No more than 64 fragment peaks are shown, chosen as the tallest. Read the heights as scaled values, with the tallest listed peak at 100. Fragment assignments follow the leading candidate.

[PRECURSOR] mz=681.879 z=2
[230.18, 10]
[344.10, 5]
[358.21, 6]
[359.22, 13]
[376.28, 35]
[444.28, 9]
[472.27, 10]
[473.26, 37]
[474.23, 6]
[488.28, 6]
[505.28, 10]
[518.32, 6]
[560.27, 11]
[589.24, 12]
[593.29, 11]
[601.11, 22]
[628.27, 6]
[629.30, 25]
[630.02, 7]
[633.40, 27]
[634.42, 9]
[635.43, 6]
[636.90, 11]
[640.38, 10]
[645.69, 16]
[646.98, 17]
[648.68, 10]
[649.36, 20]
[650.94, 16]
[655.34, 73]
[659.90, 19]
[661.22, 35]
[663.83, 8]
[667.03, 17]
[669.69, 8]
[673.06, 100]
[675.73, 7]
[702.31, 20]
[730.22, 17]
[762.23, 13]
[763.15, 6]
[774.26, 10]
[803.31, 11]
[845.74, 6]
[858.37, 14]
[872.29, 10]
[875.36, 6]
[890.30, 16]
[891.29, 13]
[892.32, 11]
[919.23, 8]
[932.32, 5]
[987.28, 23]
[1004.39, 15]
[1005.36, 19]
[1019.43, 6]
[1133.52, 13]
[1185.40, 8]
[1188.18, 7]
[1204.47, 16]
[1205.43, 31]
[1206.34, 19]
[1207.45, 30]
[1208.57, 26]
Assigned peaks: prec-H2O 2+ (673.06) | y1 (376.28) | y3 (633.40) | b6 (987.28) | b3 (601.11) | b4 (730.22) | y6 (1004.39) | b5 (858.37) | b1 (359.22) | y4 (762.23) | y2 (505.28) | b2 (472.27) | a2 (444.28) | y3 isotope (634.42) | y1-H2O (358.21) | y4 isotope (763.15) | y2-NH3 (488.28)
Putative peptide: [TMT6plex]-ELEEQEK[TMT6plex] - probable; else [TMT6plex]-EIEEQEK[TMT6plex] - unlikely
Formula: C53[13C]8H101N11[15N]2O21
Theoretical neutral mass: 1361.7444 Da
Bond coverage: 6 of 6

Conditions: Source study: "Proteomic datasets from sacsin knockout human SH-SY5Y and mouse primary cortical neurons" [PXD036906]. The sample was prepared from Mus musculus. The digesting enzyme was trypsin. Peptides were fragmented with CID. Fragment masses are of low resolution, good to about 0.5 m/z.